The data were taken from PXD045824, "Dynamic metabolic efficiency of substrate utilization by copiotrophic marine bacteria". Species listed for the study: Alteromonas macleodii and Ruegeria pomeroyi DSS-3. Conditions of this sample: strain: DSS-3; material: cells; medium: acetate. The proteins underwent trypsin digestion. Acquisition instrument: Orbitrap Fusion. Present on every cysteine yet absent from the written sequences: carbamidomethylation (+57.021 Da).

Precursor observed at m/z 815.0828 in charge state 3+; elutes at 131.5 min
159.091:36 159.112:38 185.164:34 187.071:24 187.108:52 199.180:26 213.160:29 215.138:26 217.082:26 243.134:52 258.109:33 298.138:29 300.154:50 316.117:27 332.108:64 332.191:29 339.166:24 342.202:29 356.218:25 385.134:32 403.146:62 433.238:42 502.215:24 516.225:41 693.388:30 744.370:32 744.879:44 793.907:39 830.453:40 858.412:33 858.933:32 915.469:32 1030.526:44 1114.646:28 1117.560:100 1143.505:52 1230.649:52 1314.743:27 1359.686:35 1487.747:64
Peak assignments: 332.19 is y3+, 433.24 is y4+, 693.39 is y6+, 830.45 is y7+, 1030.53 is y9+, 1117.56 is y10+, 1230.65 is y11+, 1359.69 is y12+, 1487.75 is y14+, 744.37 is y14++, 793.91 is y15++, 187.11 is b2+, 502.22 is b5+, 298.14 is b3-H2O+, 159.11 is a2+, 187.07 is int DA, 215.14 is int LT, 217.08 is int SE, 243.13 is int IE, 258.11 is int GAE, 300.15 is int DAL, 332.11 is int SED, 342.20 is int IEV, 356.22 is int LIE, 403.15 is int SEDA
Best hit: VSEDALIEVGAEISAEHFLTGQK
Conf.: 0.99
PTMs: none | Elemental formula: C107H171N27O38 | Matched intensity: 68% | Bond coverage: 12 of 22 | Order taken from the database: V1-S2, E3-A5, L6-E8, G10-A11, A15-E16, F18-L19, G21-K23